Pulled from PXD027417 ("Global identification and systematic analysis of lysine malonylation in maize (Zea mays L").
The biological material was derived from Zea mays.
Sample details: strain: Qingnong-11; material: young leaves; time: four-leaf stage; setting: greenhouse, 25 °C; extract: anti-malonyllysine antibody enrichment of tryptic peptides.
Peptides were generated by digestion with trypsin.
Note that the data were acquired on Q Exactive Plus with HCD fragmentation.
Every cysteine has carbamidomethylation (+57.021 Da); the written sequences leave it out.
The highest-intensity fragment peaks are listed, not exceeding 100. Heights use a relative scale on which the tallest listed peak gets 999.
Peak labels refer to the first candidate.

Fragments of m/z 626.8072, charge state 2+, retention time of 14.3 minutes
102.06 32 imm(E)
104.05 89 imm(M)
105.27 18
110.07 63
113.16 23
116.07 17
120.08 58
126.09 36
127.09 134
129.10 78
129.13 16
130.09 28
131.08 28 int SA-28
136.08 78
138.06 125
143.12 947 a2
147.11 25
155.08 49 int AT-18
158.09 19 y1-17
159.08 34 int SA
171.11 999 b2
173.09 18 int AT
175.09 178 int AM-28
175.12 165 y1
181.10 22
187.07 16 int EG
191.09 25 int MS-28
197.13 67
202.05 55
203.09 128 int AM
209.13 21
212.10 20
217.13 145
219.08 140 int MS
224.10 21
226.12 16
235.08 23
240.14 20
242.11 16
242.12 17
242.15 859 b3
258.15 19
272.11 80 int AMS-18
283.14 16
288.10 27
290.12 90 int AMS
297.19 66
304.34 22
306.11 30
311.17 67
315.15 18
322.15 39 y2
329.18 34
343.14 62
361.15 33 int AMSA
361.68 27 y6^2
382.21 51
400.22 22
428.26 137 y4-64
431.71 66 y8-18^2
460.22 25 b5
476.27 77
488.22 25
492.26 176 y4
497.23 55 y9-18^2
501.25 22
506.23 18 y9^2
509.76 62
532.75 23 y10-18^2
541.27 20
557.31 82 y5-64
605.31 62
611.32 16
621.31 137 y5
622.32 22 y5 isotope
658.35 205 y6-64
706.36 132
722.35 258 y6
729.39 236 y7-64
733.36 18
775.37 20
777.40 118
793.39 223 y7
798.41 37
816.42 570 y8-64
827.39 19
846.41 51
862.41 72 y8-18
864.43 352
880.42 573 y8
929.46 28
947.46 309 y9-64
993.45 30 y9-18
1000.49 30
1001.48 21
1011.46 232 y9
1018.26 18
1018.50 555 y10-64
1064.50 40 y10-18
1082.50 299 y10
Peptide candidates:
* AVAMSATEGLM[Oxidation]R | near certain
Modified residues: oxidation on M11
Precursor error: +3.8 ppm
Explained intensity: 75%
Bond coverage: 9 of 11
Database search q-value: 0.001